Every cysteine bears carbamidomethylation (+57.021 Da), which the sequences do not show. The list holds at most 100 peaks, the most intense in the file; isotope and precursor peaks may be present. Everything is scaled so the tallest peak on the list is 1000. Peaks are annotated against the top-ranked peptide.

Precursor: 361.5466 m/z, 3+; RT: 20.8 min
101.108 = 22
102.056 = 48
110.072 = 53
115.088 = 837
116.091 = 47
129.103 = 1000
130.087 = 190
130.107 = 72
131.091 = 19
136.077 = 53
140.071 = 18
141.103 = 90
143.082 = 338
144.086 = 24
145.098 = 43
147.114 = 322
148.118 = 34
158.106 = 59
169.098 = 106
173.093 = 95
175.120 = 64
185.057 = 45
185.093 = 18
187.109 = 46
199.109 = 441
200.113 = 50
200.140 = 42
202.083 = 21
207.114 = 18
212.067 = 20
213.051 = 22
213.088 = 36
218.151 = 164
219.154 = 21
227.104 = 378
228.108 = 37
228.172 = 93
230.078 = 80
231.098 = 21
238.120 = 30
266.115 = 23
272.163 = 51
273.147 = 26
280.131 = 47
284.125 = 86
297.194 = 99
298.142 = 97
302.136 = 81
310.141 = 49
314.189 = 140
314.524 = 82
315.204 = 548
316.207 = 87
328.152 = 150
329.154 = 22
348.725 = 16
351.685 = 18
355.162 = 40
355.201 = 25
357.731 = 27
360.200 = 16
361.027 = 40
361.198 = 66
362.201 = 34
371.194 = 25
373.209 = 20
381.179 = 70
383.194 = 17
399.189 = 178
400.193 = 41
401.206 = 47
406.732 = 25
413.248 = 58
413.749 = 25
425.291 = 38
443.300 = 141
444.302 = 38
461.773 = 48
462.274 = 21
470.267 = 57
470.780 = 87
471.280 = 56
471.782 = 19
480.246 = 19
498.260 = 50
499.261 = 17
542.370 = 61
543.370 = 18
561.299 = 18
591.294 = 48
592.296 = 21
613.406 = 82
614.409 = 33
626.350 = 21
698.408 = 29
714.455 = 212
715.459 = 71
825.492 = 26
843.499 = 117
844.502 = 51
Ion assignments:
101.108 K immonium
102.056 E immonium
115.088 a2
116.091 a2 isotope
129.103 y1-H2O
130.087 y1-NH3
130.107 y1-H2O isotope
131.091 y1-NH3 isotope
141.103 AP-CO internal
143.082 b2
144.086 b2 isotope
145.098 TA-CO internal
147.114 y1
148.118 y1 isotope
158.106 y3 2+
169.098 AP internal
173.093 TA internal
199.109 PE-CO internal
200.113 PE-CO internal isotope
200.140 y2-H2O
213.088 ET-H2O internal
218.151 y2
219.154 y2 isotope
227.104 PE internal
228.108 PE internal isotope
228.172 VK internal
231.098 ET internal
272.163 TAV internal
280.131 APE-H2O internal
284.125 ETA-H2O internal
297.194 y3-H2O
298.142 APE internal
302.136 ETA internal
310.141 PET-H2O internal
314.189 y9 3+
314.524 y9 3+ isotope
315.204 y3
316.207 y3 isotope
328.152 PET internal
329.154 PET internal isotope
348.725 y7-H2O 2+
357.731 y7 2+
399.189 APET internal
400.193 APET internal isotope
401.206 ETAV internal
413.248 y8-H2O 2+
413.749 y8-H2O 2+ isotope
425.291 y4-H2O
443.300 y4
444.302 y4 isotope
461.773 y9-H2O 2+
462.274 y9-H2O 2+ isotope
470.780 y9 2+
471.280 y9 2+ isotope
471.782 y9 2+ 2nd isotope
498.260 PETAV internal
499.261 PETAV internal isotope
542.370 y5
543.370 y5 isotope
613.406 y6
614.409 y6 isotope
626.350 PETAVK internal
714.455 y7
715.459 y7 isotope
825.492 y8-H2O
843.499 y8
844.502 y8 isotope
Sequences that fit:
1. AAPETAVKPAK | 0.99
Calculated mass: 1081.6132 Da
Mass error: +4.4 ppm
Intensity explained: 87%
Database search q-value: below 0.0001
Protein's organism: Candida albicans

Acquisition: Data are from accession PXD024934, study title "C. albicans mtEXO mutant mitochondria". Material from Candida albicans was analysed. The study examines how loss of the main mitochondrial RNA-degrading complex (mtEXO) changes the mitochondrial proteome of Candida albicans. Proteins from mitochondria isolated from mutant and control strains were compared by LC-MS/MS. Sample details: material: isolated mitochondria; extract: FASP trypsin digest. Digest: trypsin. These are HCD spectra acquired on LTQ Orbitrap Elite.